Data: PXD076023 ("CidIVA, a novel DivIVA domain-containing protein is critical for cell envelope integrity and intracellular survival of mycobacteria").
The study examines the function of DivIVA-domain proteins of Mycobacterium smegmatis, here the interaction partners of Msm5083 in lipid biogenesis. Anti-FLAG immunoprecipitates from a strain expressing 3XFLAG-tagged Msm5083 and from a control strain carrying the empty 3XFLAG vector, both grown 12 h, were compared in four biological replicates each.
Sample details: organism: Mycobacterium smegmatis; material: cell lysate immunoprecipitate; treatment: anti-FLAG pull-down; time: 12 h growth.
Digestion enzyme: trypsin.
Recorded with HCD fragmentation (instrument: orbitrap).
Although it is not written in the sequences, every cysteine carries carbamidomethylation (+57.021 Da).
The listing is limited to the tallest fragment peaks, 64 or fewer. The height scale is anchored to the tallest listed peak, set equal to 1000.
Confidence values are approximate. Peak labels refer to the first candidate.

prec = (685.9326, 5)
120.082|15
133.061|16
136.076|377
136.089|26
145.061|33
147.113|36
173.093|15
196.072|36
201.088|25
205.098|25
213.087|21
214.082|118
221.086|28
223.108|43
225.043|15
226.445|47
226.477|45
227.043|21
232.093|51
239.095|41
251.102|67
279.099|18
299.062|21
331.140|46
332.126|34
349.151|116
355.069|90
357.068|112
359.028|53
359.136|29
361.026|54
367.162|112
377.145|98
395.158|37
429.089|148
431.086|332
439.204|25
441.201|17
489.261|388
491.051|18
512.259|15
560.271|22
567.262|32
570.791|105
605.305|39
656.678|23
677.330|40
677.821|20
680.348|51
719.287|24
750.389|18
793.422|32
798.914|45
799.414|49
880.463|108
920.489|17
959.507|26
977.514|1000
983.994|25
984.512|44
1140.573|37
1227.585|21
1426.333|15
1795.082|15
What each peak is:
977.514: y8
489.261: y8++
136.076: imm Y
251.102: int DY-CO
799.414: y14++ isotope
798.914: y14++
147.113: y1
145.061: int SG
959.507: y8-H2O
201.088: b2
719.287: int PDLDYD
560.271: b5-H2O
213.087: int PD
750.389: y6
279.099: int DY
441.201: int PDLD
173.093: a2
Best candidate: AEYTLPDLDYDYGALEPHISGQINELHHSK
ID confidence: 60%
Other possibilities: -
Observed mass: 3424.627 Da